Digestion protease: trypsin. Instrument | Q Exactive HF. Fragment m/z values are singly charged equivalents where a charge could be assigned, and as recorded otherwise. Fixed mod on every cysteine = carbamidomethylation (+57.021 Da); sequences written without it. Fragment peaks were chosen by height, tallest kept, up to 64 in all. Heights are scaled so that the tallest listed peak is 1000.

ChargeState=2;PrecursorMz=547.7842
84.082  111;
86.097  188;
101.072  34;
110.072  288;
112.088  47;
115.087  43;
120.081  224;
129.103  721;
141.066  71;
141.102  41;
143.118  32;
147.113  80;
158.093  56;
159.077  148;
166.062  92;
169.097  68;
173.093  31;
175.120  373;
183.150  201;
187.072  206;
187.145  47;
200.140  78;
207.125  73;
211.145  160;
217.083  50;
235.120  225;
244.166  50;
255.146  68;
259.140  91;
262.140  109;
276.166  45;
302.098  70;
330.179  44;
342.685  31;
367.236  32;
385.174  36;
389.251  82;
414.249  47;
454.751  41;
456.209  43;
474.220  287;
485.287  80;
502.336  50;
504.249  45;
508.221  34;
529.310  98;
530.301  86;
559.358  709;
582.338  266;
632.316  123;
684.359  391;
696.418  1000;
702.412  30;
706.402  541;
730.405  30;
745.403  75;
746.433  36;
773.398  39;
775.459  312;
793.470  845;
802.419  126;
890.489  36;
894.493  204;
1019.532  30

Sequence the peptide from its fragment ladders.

The precursor is at m/z 547.7842, its charge is 2+, and its neutral mass is 1093.554 Da.

In the y series, reading runs from the C-terminus and begins at water plus a proton (19.018):
y1 175.120: +156.102 = R
y2 276.166: +101.046 = T
y3 389.251: +113.085 = L/I
y4 502.336: +113.085 = L/I
y5 559.358: +57.022 = G
y6 696.418: +137.060 = H
y7 793.470: +97.052 = P
How far from the last y ion to MH+? 301.09 = a gap consistent with D + W

b series, read from the N-terminus, beginning at a proton (1.007):
b? 187.072: +186.065 = a gap consistent with W, or A + D, or E + G
b? 302.098: +115.026 = D

These steps get as far as <gap 186.065>DPHGLLTR, leaving the gaps open. Read L as L or I.

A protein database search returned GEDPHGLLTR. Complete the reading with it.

186.065 Da is GE, whose residues add up to 186.064.
Calculated mass 1093.552 Da; observed 1093.554 Da.

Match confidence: high
Peak annotations:
696.418 → y(6)
793.470 → y(7)
559.358 → y(5)
175.120 → y(1)
775.459 → y(7)-H2O
110.072 → immonium H
235.120 → internal PH
187.072 → b(2)
86.097 → immonium L/I
159.077 → a(2)
259.140 → y(2)-NH3
389.251 → y(3)
207.125 → internal PH-CO
302.098 → b(3)
158.093 → y(1)-NH3
502.336 → y(4)
112.088 → immonium R-NH3
276.166 → y(2)
454.751 → y(8)^2+
890.489 → y(8)-H2O
1019.532 → y(9)-H2O